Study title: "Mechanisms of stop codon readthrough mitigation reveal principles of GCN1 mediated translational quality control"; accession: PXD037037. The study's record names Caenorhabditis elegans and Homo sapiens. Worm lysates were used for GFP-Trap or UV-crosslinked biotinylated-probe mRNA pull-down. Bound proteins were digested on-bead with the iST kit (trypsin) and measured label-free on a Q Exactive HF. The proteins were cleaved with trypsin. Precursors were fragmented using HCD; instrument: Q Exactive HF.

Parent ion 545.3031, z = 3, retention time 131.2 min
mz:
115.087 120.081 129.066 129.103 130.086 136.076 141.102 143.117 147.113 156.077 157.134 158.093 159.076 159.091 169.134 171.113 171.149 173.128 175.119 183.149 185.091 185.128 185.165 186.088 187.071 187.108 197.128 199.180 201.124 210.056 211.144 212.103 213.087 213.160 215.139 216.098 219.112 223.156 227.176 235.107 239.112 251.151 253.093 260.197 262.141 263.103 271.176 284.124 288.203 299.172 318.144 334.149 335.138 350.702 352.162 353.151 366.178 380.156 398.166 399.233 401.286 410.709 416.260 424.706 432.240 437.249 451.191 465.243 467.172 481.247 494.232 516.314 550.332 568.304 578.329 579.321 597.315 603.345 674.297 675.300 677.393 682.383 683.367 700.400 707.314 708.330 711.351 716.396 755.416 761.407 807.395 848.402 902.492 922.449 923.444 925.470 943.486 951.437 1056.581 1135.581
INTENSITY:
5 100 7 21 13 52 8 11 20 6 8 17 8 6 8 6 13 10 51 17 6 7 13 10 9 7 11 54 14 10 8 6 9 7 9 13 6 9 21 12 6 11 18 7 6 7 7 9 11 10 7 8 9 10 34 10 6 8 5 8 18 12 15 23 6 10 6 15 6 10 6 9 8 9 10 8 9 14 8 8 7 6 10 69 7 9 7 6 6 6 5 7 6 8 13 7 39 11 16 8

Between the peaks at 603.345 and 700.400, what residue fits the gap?
gap=97.055; residue=proline (P); residue mass=97.053

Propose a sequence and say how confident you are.
ILVDHLGADPSDLLR (almost certain, 99%)

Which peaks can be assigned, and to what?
{"158.093": "y1-NH3", "175.119": "y1", "199.180": "a2", "227.176": "b2", "271.176": "y2-NH3", "284.124": "ADP internal", "288.203": "y2", "350.702": "y6²⁺", "352.162": "VDH internal", "366.178": "DHL internal", "401.286": "y3", "465.243": "LVDH internal", "516.314": "y4", "550.332": "a5", "578.329": "b5", "597.315": "y11²⁺", "603.345": "y5", "682.383": "y6-H2O", "683.367": "y6-NH3", "700.400": "y6", "925.470": "y9-H2O", "943.486": "y9", "1056.581": "y10"}

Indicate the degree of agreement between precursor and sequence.
theoretical_mz=545.3018; error=+2.4 ppm.

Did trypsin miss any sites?
No, none.

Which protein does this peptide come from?
phosphoglucomutase (alpha-D-glucose-1,6-bisphosphate-dependent) (pgm-1, Q21742, Caenorhabditis elegans), residues 242 to 256.